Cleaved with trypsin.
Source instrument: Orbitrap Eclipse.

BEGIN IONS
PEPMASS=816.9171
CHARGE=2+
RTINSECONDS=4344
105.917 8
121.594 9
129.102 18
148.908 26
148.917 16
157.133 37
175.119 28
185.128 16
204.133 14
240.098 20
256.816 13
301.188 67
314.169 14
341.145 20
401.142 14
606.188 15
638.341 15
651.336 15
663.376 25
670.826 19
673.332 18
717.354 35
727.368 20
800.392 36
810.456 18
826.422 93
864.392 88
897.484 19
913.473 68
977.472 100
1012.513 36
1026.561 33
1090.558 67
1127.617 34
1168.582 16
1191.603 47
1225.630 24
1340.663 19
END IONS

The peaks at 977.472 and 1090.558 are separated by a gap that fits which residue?
With a residue mass of 113.084, leucine or isoleucine (L/I) matches the gap of 113.086.

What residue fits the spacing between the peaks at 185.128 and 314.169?
The observed gap, 129.041, agrees with the residue mass of glutamate (E), 129.043.

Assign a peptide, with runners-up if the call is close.
ALEQTLLM[+15.9949]DDNVVR (confident)

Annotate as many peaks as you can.
977.472 → y8
864.392 → y7
913.473 → y8-CH4SO
1090.558 → y9
1191.603 → y10
157.133 → a2
800.392 → y7-CH4SO
717.354 → y6
1026.561 → y9-CH4SO
175.119 → y1
185.128 → b2
651.336 → y11-H2O²⁺
638.341 → b6-H2O
314.169 → b3

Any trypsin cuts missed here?
It has none.